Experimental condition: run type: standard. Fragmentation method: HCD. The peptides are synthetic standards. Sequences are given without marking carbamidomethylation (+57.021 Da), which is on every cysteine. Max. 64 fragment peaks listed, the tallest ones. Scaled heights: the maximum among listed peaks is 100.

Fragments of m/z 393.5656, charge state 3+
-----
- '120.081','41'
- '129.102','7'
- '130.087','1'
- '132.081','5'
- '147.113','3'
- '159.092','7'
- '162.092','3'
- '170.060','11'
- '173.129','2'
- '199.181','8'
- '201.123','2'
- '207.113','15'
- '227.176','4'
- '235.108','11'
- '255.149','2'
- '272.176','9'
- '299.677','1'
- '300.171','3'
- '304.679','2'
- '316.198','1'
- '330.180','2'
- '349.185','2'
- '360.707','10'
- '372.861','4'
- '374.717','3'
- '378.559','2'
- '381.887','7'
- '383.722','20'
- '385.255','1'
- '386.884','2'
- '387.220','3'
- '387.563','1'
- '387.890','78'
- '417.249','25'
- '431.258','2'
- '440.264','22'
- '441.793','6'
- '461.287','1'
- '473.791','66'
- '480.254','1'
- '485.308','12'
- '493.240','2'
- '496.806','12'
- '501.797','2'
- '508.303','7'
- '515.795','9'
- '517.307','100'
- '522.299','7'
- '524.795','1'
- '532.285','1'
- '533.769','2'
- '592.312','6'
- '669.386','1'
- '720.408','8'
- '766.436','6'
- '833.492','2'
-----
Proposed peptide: WILPAHKWK, probability 99%
Calculated mass: 1177.6760 Da
Mass error: -0.9 ppm
Matched intensity: 30%
Bond coverage: 7 of 8
Observed mass: 1177.675 Da
Fragment ions: [(147.113, "y1"), (461.287, "y3"), (299.677, "y4²⁺"), (669.386, "y5"), (766.436, "y6"), (383.722, "y6²⁺"), (440.264, "y7²⁺"), (496.806, "y8²⁺"), (300.171, "b2"), (129.102, "y1-H2O"), (130.087, "y1-NH3"), (272.176, "a2"), (387.563, "prec-H2O³⁺"), (387.890, "prec-NH3³⁺"), (159.092, "immonium W")]